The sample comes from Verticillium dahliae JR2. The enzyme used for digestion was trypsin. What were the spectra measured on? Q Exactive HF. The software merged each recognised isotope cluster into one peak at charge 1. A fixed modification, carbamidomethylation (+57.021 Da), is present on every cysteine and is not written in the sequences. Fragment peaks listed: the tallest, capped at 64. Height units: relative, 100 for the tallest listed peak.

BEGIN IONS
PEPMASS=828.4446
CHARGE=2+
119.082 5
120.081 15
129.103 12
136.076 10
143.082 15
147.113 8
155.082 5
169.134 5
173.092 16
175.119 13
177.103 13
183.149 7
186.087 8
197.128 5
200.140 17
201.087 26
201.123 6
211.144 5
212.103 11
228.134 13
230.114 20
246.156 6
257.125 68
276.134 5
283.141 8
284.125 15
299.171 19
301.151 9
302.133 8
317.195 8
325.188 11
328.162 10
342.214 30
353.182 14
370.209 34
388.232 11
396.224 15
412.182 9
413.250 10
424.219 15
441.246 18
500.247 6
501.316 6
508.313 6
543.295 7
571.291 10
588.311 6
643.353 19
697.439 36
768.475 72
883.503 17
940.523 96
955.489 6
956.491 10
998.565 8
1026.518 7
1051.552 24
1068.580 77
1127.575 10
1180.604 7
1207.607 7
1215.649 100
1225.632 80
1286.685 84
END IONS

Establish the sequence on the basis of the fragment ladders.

The precursor at m/z 828.4446, charge 2+, has a neutral mass of 1654.875 Da.

y series, read from the C-terminus, beginning at water plus a proton (19.018):
y1 175.119: +156.101 = R
y2 246.156: +71.037 = A
y3 317.195: +71.039 = A
y4 388.232: +71.037 = A
y5 501.316: +113.084 = L/I
y7 697.439: +196.123 = a gap, perhaps P + V
y8 768.475: +71.036 = A
y9 883.503: +115.028 = D
y10 940.523: +57.020 = G
y11 1068.580: +128.057 = Q
y12 1215.649: +147.069 = F
y13 1286.685: +71.036 = A
Remainder from the last y ion to MH+: 369.20 = a gap, left open

b ladder, starting at 1.007 for a proton, read from the N-terminus:
b2 143.082: +142.075 = a gap consistent with A + A
b3 257.125: +114.043 = N
b4 370.209: +113.084 = L/I
b5 441.246: +71.037 = A
b6 588.311: +147.065 = F

From these steps alone: {142.075}NLAFQGDA{196.123}LAAAR. Mass does not tell L from I, so L stands for either.

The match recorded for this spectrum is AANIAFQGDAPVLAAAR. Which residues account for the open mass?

142.075: AA, 142.074 by calculation
196.123: PV, 196.121 by calculation
Its calculated mass is 1654.879 Da, and the precursor gives 1654.875.

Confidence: very strong, 99%
Fragment annotation: y1+ at 175.119 | y2+ at 246.156 | y3+ at 317.195 | y4+ at 388.232 | y5+ at 501.316 | y7+ at 697.439 | y8+ at 768.475 | y9+ at 883.503 | y10+ at 940.523 | y11+ at 1068.580 | y12+ at 1215.649 | y13+ at 1286.685 | b2+ at 143.082 | b3+ at 257.125 | b4+ at 370.209 | b5+ at 441.246 | b6+ at 588.311 | y11-NH3+ at 1051.552 | b4-NH3+ at 353.182 | b5-NH3+ at 424.219 | b6-NH3+ at 571.291 | a4+ at 342.214 | a5+ at 413.250 | int PV-CO at 169.134 | int AN at 186.087 | int PV at 197.128 | int NI-CO at 200.140 | int NI at 228.134 | int FQ at 276.134 | int DAP at 284.125 | int ANI at 299.171 | immonium F at 120.081